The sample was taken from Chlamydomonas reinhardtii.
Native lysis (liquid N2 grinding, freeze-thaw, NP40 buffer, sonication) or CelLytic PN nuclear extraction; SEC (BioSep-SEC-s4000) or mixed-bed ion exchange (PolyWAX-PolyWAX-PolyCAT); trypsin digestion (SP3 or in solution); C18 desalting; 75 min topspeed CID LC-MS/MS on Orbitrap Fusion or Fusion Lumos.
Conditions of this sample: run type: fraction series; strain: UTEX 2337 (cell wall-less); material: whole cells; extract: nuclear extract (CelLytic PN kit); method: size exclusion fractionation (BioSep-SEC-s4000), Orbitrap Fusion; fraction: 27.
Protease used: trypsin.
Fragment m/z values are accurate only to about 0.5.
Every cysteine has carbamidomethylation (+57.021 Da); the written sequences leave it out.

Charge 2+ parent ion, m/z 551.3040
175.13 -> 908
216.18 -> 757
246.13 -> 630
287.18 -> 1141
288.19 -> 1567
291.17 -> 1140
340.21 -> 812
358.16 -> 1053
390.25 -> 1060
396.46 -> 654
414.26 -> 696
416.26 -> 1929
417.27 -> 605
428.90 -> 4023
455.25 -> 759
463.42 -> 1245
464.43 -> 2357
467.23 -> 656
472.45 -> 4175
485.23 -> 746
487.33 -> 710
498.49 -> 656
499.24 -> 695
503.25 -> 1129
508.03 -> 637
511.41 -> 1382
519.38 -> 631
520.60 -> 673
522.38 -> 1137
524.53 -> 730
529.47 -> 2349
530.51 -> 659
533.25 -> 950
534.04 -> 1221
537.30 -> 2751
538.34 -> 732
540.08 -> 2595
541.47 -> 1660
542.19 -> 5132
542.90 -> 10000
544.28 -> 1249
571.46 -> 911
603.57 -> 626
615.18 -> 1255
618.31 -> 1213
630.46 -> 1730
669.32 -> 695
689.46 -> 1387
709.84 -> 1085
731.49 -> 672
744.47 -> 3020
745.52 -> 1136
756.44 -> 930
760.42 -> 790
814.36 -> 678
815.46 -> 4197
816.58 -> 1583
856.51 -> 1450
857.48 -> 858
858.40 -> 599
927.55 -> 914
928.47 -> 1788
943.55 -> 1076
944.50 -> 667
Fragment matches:
y1 175.13
y2 288.19
y3 416.26
y4 529.47
y5 630.46
y6 744.47
y7 815.46
y9 943.55
y9^2+ 472.45
y10^2+ 508.03
b3 216.18
b4 287.18
b5 358.16
b9 814.36
b10 927.55
y4-18 511.41
b5-18 340.21
b6-17 455.25
b8-17 669.32
p-18^2+ 542.19
y3 M+1 417.27
y4 M+1 530.51
y6 M+1 745.52
y7 M+1 816.58
y9 M+1 944.50
Candidates, best first:
* SAGAANTLQLR 0.99
Modifications: none | Theoretical neutral mass: 1100.5938 Da | Mass error: -0.3 ppm | Explained intensity: 42% | Backbone bonds with an ion: 10 of 10 | Source protein: FAS1 domain-containing protein (CHLRE_16g693950v5, A0A2K3CSC7) | Taxon: Chlamydomonas reinhardtii | Neutral mass: 1100.593 Da | Order not shown by the fragments: none